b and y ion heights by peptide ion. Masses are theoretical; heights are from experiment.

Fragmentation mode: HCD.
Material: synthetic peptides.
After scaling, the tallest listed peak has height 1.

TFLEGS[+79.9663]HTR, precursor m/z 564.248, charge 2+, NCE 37
175.119 ; intensité 0.260 = y1
249.123 ; intensité 1.000 = b2
276.167 ; intensité 0.150 = y2
362.207 ; intensité 0.080 = b3
413.226 ; intensité 0.180 = y3
440.190 ; intensité 0.070 = y7²⁺
580.224 ; intensité 0.020 = y4
637.245 ; intensité 0.080 = y5
766.288 ; intensité 0.100 = y6
879.372 ; intensité 0.130 = y7

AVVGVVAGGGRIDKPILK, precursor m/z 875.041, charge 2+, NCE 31
147.113 ; intensité 0.130 = y1
171.113 ; intensité 0.340 = b2
260.197 ; intensité 0.290 = y2
270.181 ; intensité 0.150 = b3
327.203 ; intensité 1.000 = b4
373.281 ; intensité 0.030 = y3
426.271 ; intensité 0.630 = b5
470.334 ; intensité 0.600 = y4
525.340 ; intensité 0.130 = b6
577.356 ; intensité 0.030 = y11²⁺
596.377 ; intensité 0.080 = b7
598.429 ; intensité 0.480 = y5
612.875 ; intensité 0.080 = y12²⁺
662.409 ; intensité 0.120 = y13²⁺
688.904 ; intensité 0.100 = b15²⁺
711.943 ; intensité 0.080 = y14²⁺
740.454 ; intensité 0.300 = y15²⁺
745.446 ; intensité 0.080 = b16²⁺
789.988 ; intensité 0.390 = y16²⁺
801.988 ; intensité 0.080 = b17²⁺
839.522 ; intensité 0.070 = y17²⁺
923.542 ; intensité 0.060 = b11
1036.626 ; intensité 0.060 = b12
1096.684 ; intensité 0.130 = y10
1151.653 ; intensité 0.590 = b13
1153.705 ; intensité 0.390 = y11
1224.742 ; intensité 0.560 = y12
1279.748 ; intensité 0.460 = b14
1323.811 ; intensité 0.510 = y13
1422.879 ; intensité 0.060 = y14
1479.901 ; intensité 0.190 = y15
1489.885 ; intensité 0.100 = b16
1578.969 ; intensité 0.050 = y16

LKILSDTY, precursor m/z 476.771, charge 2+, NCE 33
182.081 ; intensité 1.000 = y1
242.186 ; intensité 0.300 = b2
283.129 ; intensité 0.440 = y2
335.710 ; intensité 0.010 = b6²⁺
355.270 ; intensité 0.390 = b3
468.354 ; intensité 0.160 = b4
485.188 ; intensité 0.030 = y4
555.386 ; intensité 0.040 = b5
598.272 ; intensité 0.020 = y5
670.413 ; intensité 0.130 = b6
771.461 ; intensité 0.110 = b7
839.451 ; intensité 0.090 = y7

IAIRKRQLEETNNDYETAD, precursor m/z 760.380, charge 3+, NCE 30
134.045 ; intensité 0.100 = y1
205.082 ; intensité 0.220 = y2
306.130 ; intensité 0.090 = y3
435.172 ; intensité 0.020 = y4
554.851 ; intensité 0.030 = b9²⁺
619.372 ; intensité 0.040 = b10²⁺
669.896 ; intensité 0.020 = b11²⁺
726.918 ; intensité 0.080 = b12²⁺
783.939 ; intensité 0.110 = b13²⁺
841.453 ; intensité 1.000 = b14²⁺
922.984 ; intensité 0.330 = b15²⁺
987.506 ; intensité 0.540 = b16²⁺
1038.029 ; intensité 0.090 = b17²⁺
1073.548 ; intensité 0.010 = b18²⁺

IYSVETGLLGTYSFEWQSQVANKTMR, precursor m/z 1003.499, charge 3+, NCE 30
175.119 ; intensité 0.170 = y1
277.155 ; intensité 0.310 = b2
364.187 ; intensité 0.220 = b3
407.207 ; intensité 0.110 = y3
535.302 ; intensité 0.060 = y4
649.345 ; intensité 0.190 = y5
720.382 ; intensité 0.260 = y6
739.364 ; intensité 0.050 = y12²⁺
750.367 ; intensité 0.040 = b7
812.899 ; intensité 0.050 = y13²⁺
819.451 ; intensité 0.160 = y7
856.415 ; intensité 0.180 = y14²⁺
937.946 ; intensité 0.160 = y15²⁺
947.509 ; intensité 0.060 = y8
988.470 ; intensité 0.160 = y16²⁺
1016.981 ; intensité 1.000 = y17²⁺
1034.541 ; intensité 0.240 = y9
1073.523 ; intensité 0.510 = y18²⁺
1130.065 ; intensité 0.140 = y19²⁺
1158.576 ; intensité 0.330 = y20²⁺
1162.600 ; intensité 0.290 = y10
1209.099 ; intensité 0.430 = y21²⁺
1273.621 ; intensité 0.390 = y22²⁺
1348.679 ; intensité 0.230 = y11
1366.671 ; intensité 0.290 = y24²⁺
1477.722 ; intensité 0.120 = y12

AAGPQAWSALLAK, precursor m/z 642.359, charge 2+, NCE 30
143.081 ; intensité 0.120 = b2
147.113 ; intensité 0.120 = y1
200.103 ; intensité 0.080 = b3
218.150 ; intensité 0.260 = y2
297.156 ; intensité 0.100 = b4
331.234 ; intensité 0.210 = y3
425.214 ; intensité 0.090 = b5
444.318 ; intensité 0.100 = y4
496.251 ; intensité 0.110 = b6
515.355 ; intensité 0.120 = y5
542.811 ; intensité 1.000 = y10²⁺
571.322 ; intensité 0.310 = y11²⁺
602.387 ; intensité 0.520 = y6
606.840 ; intensité 0.040 = y12²⁺
682.331 ; intensité 0.040 = b7
788.466 ; intensité 0.940 = y7
840.400 ; intensité 0.020 = b9
859.504 ; intensité 0.910 = y8
953.484 ; intensité 0.040 = b10
987.562 ; intensité 0.240 = y9
1066.568 ; intensité 0.010 = b11
1084.615 ; intensité 0.110 = y10
1141.636 ; intensité 0.140 = y11

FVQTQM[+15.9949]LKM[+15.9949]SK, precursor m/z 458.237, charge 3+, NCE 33
147.113 ; intensité 0.567 = y1
234.145 ; intensité 0.600 = y2
247.144 ; intensité 0.700 = b2
375.203 ; intensité 0.100 = b3
381.180 ; intensité 0.667 = y3
385.201 ; intensité 0.167 = y6²⁺
449.230 ; intensité 0.267 = y7²⁺
476.250 ; intensité 0.067 = b4
499.754 ; intensité 1.000 = y8²⁺
509.275 ; intensité 0.567 = y4
563.783 ; intensité 0.767 = y9²⁺
613.318 ; intensité 0.300 = y10²⁺
622.359 ; intensité 0.367 = y5
769.395 ; intensité 0.267 = y6
897.453 ; intensité 0.133 = y7
998.501 ; intensité 0.200 = y8

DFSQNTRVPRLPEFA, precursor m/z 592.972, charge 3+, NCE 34
237.123 ; intensité 0.100 = y2
263.103 ; intensité 0.080 = b2
463.219 ; intensité 0.020 = y4
593.341 ; intensité 0.120 = y10²⁺
601.307 ; intensité 0.020 = b10²⁺
650.362 ; intensité 0.070 = y11²⁺
657.849 ; intensité 0.010 = b11²⁺
706.376 ; intensité 0.030 = b12²⁺
714.391 ; intensité 0.140 = y12²⁺
757.907 ; intensité 1.000 = y13²⁺
770.897 ; intensité 0.530 = b13²⁺
829.457 ; intensité 0.060 = y7
831.442 ; intensité 0.030 = y14²⁺
844.431 ; intensité 0.050 = b14²⁺
928.525 ; intensité 0.020 = y8

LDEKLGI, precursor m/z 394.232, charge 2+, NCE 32
132.102 ; intensité 0.150 = y1
189.123 ; intensité 0.120 = y2
229.118 ; intensité 0.240 = b2
302.207 ; intensité 0.110 = y3
430.302 ; intensité 0.400 = y4
486.256 ; intensité 1.000 = b4
559.345 ; intensité 0.460 = y5
599.340 ; intensité 0.030 = b5
656.361 ; intensité 0.150 = b6
674.372 ; intensité 0.740 = y6

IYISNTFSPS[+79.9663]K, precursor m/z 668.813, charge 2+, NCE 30
147.113 ; intensité 0.280 = y1
277.155 ; intensité 1.000 = b2
390.239 ; intensité 0.060 = b3
411.164 ; intensité 0.150 = y3
498.196 ; intensité 0.140 = y4
746.312 ; intensité 0.060 = y6
860.355 ; intensité 0.120 = y7
947.387 ; intensité 0.530 = y8
1060.471 ; intensité 0.560 = y9
1223.534 ; intensité 0.120 = y10

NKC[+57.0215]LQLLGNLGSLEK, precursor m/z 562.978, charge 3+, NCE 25
147.113 ; intensité 0.030 = y1
267.150 ; intensité 0.020 = y5²⁺
276.155 ; intensité 0.020 = y2
322.663 ; intensité 0.100 = b5²⁺
323.692 ; intensité 0.020 = y6²⁺
379.205 ; intensité 0.150 = b6²⁺
380.714 ; intensité 0.030 = y7²⁺
389.239 ; intensité 0.020 = y3
403.176 ; intensité 0.040 = b3
409.224 ; intensité 0.020 = y8²⁺
435.747 ; intensité 0.110 = b7²⁺
464.258 ; intensité 0.040 = b8²⁺
465.766 ; intensité 0.080 = y9²⁺
476.271 ; intensité 0.040 = y4
516.260 ; intensité 0.050 = b4
521.279 ; intensité 0.060 = b9²⁺
522.308 ; intensité 0.020 = y10²⁺
533.293 ; intensité 0.460 = y5
577.821 ; intensité 0.120 = b10²⁺
644.318 ; intensité 0.360 = b5
646.377 ; intensité 0.150 = y6
757.403 ; intensité 0.750 = b6
760.420 ; intensité 0.200 = y7
817.441 ; intensité 1.000 = y8
870.487 ; intensité 0.110 = b7
927.508 ; intensité 0.040 = b8
930.525 ; intensité 0.160 = y9
1041.551 ; intensité 0.060 = b9
1043.609 ; intensité 0.050 = y10